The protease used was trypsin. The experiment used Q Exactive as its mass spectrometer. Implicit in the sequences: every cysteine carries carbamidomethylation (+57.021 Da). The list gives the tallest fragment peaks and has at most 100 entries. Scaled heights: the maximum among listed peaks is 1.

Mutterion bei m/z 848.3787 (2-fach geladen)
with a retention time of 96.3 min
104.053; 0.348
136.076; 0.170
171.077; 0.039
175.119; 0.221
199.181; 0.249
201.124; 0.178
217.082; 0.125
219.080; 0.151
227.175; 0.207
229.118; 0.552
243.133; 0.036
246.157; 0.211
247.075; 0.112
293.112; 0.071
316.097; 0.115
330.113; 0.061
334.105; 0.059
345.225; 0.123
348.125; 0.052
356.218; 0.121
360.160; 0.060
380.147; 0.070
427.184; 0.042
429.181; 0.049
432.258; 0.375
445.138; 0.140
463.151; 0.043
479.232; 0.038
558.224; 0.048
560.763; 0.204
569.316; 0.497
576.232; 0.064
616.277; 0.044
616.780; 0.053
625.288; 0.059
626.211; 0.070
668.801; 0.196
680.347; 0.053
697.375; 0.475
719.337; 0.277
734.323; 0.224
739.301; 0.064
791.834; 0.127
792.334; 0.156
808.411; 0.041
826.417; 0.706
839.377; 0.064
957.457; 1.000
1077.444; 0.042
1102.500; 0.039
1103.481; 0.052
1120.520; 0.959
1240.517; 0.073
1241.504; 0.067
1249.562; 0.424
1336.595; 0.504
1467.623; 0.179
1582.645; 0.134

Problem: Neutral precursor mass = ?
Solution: 1694.743 Da, which is the difference m/z − 1.00728 multiplied by 2.

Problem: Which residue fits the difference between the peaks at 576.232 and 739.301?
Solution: Here the gap is 163.069, a match for tyrosine (Y) with its residue mass of 163.063.

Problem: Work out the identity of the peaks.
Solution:
175.119	y1 +R
246.157	y2 +A
345.225	y3 +V
432.258	y4 +S
569.316	y5 +H
697.375	y6 +Q
826.417	y7 +E
957.457	y8 +M
479.232	y8^2+
1120.520	y9 +Y
560.763	y9^2+
1249.562	y10 +E
625.288	y10^2+
1336.595	y11 +S
668.801	y11^2+
1467.623	y12 +M
734.323	y12^2+
791.834	y13^2+ +D
229.118	b2 +ID
360.160	b3 +M
576.232	b5 +SE
739.301	b6 +Y
680.347	y6-NH3
808.411	y7-H2O
1102.500	y9-H2O
616.277	y10-H2O^2+
429.181	b4-H2O
558.224	b5-H2O
201.124	a2
839.377	prec-H2O^2+
217.082	internal-SE
219.080	internal-MS
247.075	internal-DM
293.112	internal-EY
316.097	internal-DMS-H2O
330.113	internal-MSE-H2O
334.105	internal-DMS
348.125	internal-MSE
380.147	internal-SEY
463.151	internal-DMSE
104.053	immonium M
136.076	immonium Y
616.780	y10-H2O^2+ iso1
792.334	y13^2+ iso1

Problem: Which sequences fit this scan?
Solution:
#1 IDMSEYMEQHSVAR | confident

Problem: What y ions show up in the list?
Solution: y1, y2, y3, y4, y5, y6, y7, y8, y9, y10, y11, y12 and y13.